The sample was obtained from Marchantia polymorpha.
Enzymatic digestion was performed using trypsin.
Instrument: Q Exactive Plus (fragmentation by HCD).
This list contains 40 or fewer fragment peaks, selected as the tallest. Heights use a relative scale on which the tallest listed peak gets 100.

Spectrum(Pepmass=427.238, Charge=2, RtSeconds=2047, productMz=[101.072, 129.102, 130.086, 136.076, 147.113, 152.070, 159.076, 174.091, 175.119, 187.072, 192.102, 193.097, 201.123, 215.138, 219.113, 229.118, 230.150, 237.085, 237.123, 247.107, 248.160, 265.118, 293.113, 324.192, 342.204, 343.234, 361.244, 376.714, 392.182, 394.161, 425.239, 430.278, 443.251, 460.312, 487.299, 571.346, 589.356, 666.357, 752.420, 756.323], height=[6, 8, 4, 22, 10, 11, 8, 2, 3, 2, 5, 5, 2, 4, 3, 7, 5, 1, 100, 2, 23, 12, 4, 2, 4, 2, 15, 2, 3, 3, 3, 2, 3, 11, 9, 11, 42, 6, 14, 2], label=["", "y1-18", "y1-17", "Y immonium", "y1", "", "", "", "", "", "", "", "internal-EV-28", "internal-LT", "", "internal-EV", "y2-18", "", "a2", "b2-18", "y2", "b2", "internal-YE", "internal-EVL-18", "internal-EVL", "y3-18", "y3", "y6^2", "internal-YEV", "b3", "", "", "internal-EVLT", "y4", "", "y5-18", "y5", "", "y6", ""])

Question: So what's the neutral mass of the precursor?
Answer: Neutral mass: 852.461 Da; formula: (m/z − 1.00728) × 2.

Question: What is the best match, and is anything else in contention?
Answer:
#1 TYEVLTK: 0.99

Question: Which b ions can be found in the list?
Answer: b2 and b3.

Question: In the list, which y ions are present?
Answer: y1, y2, y3, y4, y5 and y6.

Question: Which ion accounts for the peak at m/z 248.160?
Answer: The identity of the m/z 248.160 peak is y2: the last 2 residues (TK), charge 1+.

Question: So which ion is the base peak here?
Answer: The m/z 237.123 peak is a2, meaning the first 2 residues (TY), charge 1+, minus CO.